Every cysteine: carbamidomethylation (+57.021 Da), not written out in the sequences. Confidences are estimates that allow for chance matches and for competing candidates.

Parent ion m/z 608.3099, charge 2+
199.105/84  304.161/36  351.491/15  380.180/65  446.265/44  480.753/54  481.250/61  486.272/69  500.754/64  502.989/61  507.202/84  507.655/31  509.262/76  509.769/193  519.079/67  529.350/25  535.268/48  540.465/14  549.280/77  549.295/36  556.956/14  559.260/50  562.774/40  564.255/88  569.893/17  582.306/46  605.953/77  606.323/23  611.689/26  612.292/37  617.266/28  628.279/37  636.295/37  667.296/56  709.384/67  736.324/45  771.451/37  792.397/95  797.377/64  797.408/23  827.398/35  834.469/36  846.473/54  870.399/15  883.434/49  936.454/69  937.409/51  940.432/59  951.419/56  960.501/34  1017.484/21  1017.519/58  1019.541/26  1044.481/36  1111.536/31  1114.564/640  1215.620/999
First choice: TPGPAWWSVSK (probable, 95%)
Precursor error: -2.6 ppm | Intensity explained: 50% | Cleavages seen: 5 of 10 | Protein: GumN superfamily protein (CCNA_00734, A0A0H3C655) | Location: 37-47
Ions assigned: 606.323 is y5+, 792.397 is y6+, 960.501 is y8+, 480.753 is y8++, 1017.519 is y9+, 509.262 is y9++, 1114.564 is y10+, 199.105 is b2+, 500.754 is y9-NH3++, 549.280 is y10-NH3++, 1215.620 is prec+

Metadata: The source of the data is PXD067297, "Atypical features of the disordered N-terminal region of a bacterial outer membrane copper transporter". Sampled organism(s): Caulobacter vibrioides NA1000. Experimental condition: strain: NA1000; medium: PYE. Protease for the digest: trypsin. Mass spectrometer used: timsTOF Pro.